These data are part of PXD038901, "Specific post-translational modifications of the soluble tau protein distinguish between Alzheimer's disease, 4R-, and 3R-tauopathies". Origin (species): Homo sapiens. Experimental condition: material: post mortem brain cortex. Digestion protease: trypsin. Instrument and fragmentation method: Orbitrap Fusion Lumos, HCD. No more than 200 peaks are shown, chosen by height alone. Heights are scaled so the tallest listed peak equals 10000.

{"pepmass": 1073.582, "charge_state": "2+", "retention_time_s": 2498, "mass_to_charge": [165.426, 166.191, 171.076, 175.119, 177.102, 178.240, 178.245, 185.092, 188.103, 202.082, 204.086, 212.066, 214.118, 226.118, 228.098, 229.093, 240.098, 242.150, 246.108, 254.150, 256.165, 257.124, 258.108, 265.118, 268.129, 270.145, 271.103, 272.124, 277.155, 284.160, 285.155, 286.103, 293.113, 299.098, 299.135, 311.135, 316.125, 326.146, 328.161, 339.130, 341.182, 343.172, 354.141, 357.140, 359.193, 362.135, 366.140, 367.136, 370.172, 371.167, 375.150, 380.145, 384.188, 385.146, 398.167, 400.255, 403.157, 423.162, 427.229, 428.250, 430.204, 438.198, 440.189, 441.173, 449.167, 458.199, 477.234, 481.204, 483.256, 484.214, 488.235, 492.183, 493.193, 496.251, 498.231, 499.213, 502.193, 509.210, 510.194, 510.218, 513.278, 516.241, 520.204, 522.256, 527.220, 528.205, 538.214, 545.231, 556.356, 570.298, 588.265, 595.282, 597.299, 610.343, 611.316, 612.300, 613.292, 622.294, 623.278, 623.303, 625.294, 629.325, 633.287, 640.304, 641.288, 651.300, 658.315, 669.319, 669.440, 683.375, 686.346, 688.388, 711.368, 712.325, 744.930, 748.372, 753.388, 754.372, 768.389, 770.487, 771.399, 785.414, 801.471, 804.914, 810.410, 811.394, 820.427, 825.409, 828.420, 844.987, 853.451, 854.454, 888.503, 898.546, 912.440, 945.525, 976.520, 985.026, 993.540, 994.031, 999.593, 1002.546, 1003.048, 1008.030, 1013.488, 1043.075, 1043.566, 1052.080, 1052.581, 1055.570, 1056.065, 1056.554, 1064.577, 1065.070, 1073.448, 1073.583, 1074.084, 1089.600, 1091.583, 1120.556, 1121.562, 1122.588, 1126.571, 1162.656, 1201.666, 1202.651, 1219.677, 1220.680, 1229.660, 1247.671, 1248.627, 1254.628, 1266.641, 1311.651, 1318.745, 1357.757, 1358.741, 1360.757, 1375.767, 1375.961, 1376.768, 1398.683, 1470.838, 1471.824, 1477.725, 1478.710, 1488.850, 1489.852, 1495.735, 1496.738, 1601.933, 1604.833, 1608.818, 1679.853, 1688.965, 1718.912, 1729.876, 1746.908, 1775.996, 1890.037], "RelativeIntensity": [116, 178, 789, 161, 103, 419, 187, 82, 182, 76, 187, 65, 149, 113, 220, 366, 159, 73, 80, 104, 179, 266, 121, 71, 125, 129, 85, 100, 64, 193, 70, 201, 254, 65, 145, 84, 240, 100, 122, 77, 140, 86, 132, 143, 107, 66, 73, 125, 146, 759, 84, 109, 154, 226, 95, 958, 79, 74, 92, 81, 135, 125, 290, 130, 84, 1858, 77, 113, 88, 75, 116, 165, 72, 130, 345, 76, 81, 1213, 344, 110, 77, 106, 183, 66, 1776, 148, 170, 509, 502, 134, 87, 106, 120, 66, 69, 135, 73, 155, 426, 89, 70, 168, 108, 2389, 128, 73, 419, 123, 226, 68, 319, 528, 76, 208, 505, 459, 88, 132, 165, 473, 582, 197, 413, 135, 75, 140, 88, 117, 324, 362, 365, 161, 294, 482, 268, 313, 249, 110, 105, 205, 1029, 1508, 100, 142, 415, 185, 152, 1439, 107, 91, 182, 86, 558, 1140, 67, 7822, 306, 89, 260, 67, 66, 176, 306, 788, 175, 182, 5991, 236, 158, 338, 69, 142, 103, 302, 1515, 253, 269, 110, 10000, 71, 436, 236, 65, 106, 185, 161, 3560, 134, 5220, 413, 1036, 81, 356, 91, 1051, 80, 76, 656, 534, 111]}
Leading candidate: [+43.0058]-VNNSSLIGVGYTQTLRPGVK (likely, 80%)
Observed mass: 2145.149 Da
Annotation:
| m/z | ion |
|---|---|
| 202.082 | int(NS) |
| 214.118 | int(GVG) |
| 229.093 | int(NN) |
| 240.098 | b(2)-17 |
| 254.150 | int(PGV) |
| 257.124 | b(2) |
| 265.118 | int(YT) |
| 316.125 | int(NNS) |
| 343.172 | a(3) |
| 354.141 | b(3)-17 |
| 371.167 | b(3) |
| 400.255 | y(4) |
| 403.157 | int(NNSS) |
| 430.204 | a(4) |
| 440.189 | b(4)-18 |
| 441.173 | b(4)-17 |
| 458.199 | b(4) |
| 527.220 | b(5)-18 |
| 528.205 | b(5)-17 |
| 545.231 | b(5) |
| 556.356 | y(5) |
| 610.343 | y(11)^2+ |
| 640.304 | b(6)-18 |
| 641.288 | b(6)-17 |
| 658.315 | b(6) |
| 669.440 | y(6) |
| 688.388 | y(13)^2+ |
| 744.930 | y(14)^2+ |
| 753.388 | b(7)-18 |
| 754.372 | b(7)-17 |
| 770.487 | y(7) |
| 771.399 | b(7) |
| 801.471 | y(15)^2+ |
| 810.410 | b(8)-18 |
| 811.394 | b(8)-17 |
| 828.420 | b(8) |
| 844.987 | y(16)^2+ |
| 888.503 | y(17)^2+ |
| 898.546 | y(8) |
| 945.525 | y(18)^2+ |
| 993.540 | y(19)-18^2+ |
| 994.031 | y(19)-17^2+ |
| 999.593 | y(9) |
| 1002.546 | y(19)^2+ |
| 1003.048 | y(19)^2+ M+1 |
| 1064.577 | precursor-18^2+ |
| 1065.070 | precursor-17^2+ |
| 1073.583 | precursor^2+ |
| 1074.084 | precursor^2+ M+1 |
| 1162.656 | y(10) |
| 1201.666 | y(11)-18 |
| 1202.651 | y(11)-17 |
| 1219.677 | y(11) |
| 1220.680 | y(11) M+1 |
| 1248.627 | b(12) |
| 1318.745 | y(12) |
| 1357.757 | y(13)-18 |
| 1358.741 | y(13)-17 |
| 1375.767 | y(13) |
| 1376.768 | y(13) M+1 |
| 1470.838 | y(14)-18 |
| 1471.824 | y(14)-17 |
| 1477.725 | b(14) |
| 1488.850 | y(14) |
| 1489.852 | y(14) M+1 |
| 1601.933 | y(15) |
| 1688.965 | y(16) |
| 1718.912 | a(16) |
| 1729.876 | b(16)-17 |
| 1746.908 | b(16) |
| 1775.996 | y(17) |
| 1890.037 | y(18) |